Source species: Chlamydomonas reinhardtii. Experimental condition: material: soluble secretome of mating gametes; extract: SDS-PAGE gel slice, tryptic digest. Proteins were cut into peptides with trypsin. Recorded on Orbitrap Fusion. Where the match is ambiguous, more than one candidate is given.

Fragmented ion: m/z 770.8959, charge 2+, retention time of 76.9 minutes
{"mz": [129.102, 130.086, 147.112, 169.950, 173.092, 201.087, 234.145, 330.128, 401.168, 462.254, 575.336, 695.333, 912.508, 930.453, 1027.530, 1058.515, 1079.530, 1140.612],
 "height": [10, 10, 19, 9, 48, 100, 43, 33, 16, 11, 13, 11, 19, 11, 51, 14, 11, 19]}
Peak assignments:
y1: 147.112
y2: 234.145
y4: 462.254
y5: 575.336
y8: 912.508
y9: 1027.530
y10: 1140.612
b2: 201.087
b3: 330.128
b4: 401.168
b10: 1079.530
y1-H2O: 129.102
y1-NH3: 130.086
a2: 173.092
Call: AEEAIDSHLLEVSK
Probability: 99%
Could also be: none found
Mods: none; Elemental formula: C66H109N17O25; Calculated mass: 1539.7781 Da; Error: -0.5 ppm; Share of listed intensity explained: 90%; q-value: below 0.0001; Source protein: Repressor of RNA polymerase III transcription (CHLRE_08g364250v5, A0A2K3DGS6); Precursor neutral mass: 1539.777 Da; Residues whose order the peaks leave open: A1-E2, S7-L9, E11-V12